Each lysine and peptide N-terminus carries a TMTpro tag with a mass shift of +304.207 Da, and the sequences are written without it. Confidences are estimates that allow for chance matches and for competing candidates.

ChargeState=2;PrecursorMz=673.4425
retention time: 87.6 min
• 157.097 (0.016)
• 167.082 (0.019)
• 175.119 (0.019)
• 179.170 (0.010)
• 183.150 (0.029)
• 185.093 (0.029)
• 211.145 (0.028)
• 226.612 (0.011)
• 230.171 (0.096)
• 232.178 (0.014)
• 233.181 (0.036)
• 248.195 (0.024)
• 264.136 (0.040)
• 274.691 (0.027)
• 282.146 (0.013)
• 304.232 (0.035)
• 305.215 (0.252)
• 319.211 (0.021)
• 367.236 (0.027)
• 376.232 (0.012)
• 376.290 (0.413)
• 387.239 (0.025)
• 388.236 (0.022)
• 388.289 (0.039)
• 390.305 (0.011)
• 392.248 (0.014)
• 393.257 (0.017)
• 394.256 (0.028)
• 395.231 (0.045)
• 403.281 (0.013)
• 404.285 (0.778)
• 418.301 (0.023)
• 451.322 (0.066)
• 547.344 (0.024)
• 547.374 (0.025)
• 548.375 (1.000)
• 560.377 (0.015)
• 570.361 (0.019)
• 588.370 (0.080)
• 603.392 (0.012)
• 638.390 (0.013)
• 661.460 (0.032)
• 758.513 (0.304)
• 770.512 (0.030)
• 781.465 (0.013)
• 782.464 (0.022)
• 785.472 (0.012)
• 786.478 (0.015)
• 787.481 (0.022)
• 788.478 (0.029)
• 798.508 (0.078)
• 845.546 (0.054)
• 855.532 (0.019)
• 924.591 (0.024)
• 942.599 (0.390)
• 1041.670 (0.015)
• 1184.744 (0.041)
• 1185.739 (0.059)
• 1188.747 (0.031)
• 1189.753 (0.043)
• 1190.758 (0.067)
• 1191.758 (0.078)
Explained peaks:
* 451.32 = y1
* 548.38 = y2
* 661.46 = y3
* 758.51 = y4
* 845.55 = y5
* 942.60 = y6
* 404.29 = b1
* 588.37 = b3
* 798.51 = b5
* 924.59 = y6-H2O
* 570.36 = b3-H2O
* 376.29 = a1
* 560.38 = a3
* 770.51 = a5
* 157.10 = int. PS-CO
* 167.08 = int. PS-H2O
* 183.15 = int. PL-CO
* 185.09 = int. PS
* 211.15 = int. PL
* 264.14 = int. PSP-H2O
* 282.15 = int. PSP
* 395.23 = int. PSPL
* 305.22 = intact tag
Call: VPSPLPK (99%)
Modifications: only the fixed ones
Formula: C51[13C]14H110N10[15N]4O15
Monoisotopic mass: 1344.8626 Da
Mass error: +5.8 ppm
Share of listed intensity explained: 78%
Source protein: Ubiquitin-associated domain-containing protein 1 (Ubac1, Q8VDI7)
Species: Mus musculus
Precursor neutral mass: 1344.870 Da

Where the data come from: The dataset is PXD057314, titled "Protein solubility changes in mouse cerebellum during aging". The analysed material came from Mus musculus. Protein digestion was performed with trypsin. The peptide ions were fragmented by HCD; the mass spectrometer was Orbitrap Exploris 480.